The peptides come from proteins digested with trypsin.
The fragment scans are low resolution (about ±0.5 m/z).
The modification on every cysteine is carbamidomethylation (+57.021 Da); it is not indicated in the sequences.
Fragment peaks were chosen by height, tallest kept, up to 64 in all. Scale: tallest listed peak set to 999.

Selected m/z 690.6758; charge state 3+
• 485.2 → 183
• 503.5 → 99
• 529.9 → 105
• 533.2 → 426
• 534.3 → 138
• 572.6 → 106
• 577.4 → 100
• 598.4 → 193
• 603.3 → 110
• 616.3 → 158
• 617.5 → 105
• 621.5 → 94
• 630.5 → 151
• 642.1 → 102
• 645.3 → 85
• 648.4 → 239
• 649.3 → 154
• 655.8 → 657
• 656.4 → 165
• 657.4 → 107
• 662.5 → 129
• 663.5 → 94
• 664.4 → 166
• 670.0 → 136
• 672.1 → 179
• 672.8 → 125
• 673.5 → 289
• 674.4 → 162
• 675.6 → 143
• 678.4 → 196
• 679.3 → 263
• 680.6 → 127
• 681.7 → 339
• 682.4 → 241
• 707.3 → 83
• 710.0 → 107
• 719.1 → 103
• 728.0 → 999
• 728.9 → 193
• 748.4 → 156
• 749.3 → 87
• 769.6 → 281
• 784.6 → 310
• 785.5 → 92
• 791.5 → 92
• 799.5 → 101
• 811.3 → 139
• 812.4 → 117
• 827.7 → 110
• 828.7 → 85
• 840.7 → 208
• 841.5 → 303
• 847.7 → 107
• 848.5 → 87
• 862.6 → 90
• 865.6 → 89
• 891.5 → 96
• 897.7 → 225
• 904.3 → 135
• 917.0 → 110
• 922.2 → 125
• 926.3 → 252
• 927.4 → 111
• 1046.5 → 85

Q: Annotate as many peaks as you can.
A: 533.2 (y4), 648.4 (y5), 811.3 (y6), 926.3 (y7), 728.0 (y12++), 784.6 (y13++), 897.7 (y15++), 616.3 (b5), 630.5 (b11++), 769.6 (b13++), 485.2 (b4-H2O), 534.3 (y4 iso1), 927.4 (y7 iso1)

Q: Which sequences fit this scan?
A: EFILLGDKEVDYDPNFR (99%)